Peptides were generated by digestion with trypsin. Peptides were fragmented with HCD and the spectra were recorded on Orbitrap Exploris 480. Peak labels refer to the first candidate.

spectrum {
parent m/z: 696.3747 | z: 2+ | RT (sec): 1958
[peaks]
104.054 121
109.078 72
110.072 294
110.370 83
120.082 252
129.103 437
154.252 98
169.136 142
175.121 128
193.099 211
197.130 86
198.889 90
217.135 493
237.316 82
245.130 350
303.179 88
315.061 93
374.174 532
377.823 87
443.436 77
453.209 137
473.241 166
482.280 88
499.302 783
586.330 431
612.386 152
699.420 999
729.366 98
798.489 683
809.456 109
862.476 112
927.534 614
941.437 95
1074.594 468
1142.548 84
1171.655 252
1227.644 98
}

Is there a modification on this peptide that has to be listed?
None.

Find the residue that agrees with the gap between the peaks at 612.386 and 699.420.
The gap equals 87.034 and corresponds to serine (S), which has a residue mass of 87.032.

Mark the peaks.
mz,ion
120.082,F immonium
169.136,int. PV-CO
175.121,y(1)
193.099,a(2)
197.130,int. PV
217.135,int. PF-CO
245.130,int. PF
303.179,y(3)
374.174,int. PFE
473.241,int. PFEV
482.280,y(5)-NH3
499.302,y(5)
586.330,y(11)++
612.386,y(6)
699.420,y(7)
798.489,y(8)
927.534,y(9)
1074.594,y(10)
1171.655,y(11)

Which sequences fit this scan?
GYPFEVSIPVGAR, probability 0.99